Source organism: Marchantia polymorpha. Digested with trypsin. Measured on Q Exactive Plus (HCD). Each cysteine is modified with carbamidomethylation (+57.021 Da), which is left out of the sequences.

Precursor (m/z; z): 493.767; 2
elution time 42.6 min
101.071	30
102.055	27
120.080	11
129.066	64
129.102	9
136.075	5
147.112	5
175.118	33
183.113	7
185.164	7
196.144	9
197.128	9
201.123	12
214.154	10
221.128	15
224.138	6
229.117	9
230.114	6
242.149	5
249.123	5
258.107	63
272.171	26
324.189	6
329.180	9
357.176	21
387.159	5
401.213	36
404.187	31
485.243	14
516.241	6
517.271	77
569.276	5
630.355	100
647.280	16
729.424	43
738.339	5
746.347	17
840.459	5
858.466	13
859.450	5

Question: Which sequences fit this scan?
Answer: GAEVILNDR
Assignment confidence: 99%

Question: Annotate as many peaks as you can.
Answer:
a2 101.071
immonium E 102.055
b2 129.066
y1 175.118
int EV-28 201.123
int EV 229.117
a3 230.114
b3 258.107
a4 329.180
b4 357.176
y3-17 387.159
y3 404.187
y4 517.271
y5 630.355
y6 729.424
y7-18 840.459
y7 858.466
Likely also present: QLVMDPER/2 at m/z 494.25, with b2 242.149, y3 401.213, y4 516.241, y5 647.280, y6 746.347